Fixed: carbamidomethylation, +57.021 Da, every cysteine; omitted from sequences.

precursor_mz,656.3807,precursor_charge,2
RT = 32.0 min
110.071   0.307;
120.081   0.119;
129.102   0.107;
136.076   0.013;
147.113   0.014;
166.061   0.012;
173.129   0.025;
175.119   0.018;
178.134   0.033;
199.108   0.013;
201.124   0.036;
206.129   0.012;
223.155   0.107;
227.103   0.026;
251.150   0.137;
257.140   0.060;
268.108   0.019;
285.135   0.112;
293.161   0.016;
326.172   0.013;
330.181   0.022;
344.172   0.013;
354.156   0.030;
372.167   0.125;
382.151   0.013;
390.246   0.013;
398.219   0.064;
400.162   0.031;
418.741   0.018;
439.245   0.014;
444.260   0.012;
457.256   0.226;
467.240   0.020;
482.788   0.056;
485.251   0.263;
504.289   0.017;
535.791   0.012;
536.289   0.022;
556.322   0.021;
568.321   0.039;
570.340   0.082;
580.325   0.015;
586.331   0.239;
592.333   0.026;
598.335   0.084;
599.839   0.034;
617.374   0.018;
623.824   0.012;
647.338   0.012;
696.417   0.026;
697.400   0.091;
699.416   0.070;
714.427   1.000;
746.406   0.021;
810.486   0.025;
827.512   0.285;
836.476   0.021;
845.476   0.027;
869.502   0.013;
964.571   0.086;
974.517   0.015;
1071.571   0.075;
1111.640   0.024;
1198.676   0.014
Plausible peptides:
#1 ISFHLPINSRK (99%)
Cleavages seen: 9 of 10; Protein: Transmembrane emp24 domain-containing protein 10 (TMED10, P49755); Organism: Homo sapiens; Measured neutral mass: 1310.747 Da
Peak annotations: Imm-H at 110.07, Imm-F at 120.08, y1-H2O at 129.10, y1 at 147.11, a2 at 173.13, b2 at 201.12, internal HL-CO at 223.16, internal HL at 251.15, internal FH-CO at 257.14, internal FH at 285.14, b3-H2O at 330.18, internal SFH-H2O at 354.16, internal SFH at 372.17, y3 at 390.25, internal FHL at 398.22, a4 at 457.26, b4-H2O at 467.24, y8(2+) at 482.79, b4 at 485.25, y4 at 504.29, y9(2+) at 556.32, internal PINSR at 568.32, a5 at 570.34, b5-H2O at 580.33, b5 at 598.34, y10(2+) at 599.84, y5 at 617.37, y6-H2O at 696.42, y6-NH3 at 697.40, y6 at 714.43, y7-NH3 at 810.49, y7 at 827.51, y8 at 964.57, y9 at 1111.64, y10 at 1198.68

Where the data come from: Material from Homo sapiens was analysed. Recorded for this sample: clinical group: histologically normal; time: fetal; material: testis; extract: SDS-PAGE gel protein fractionation; method: gel fractionation, LTQ Orbitrap Velos; fraction: 22. Note that fragmentation was by HCD.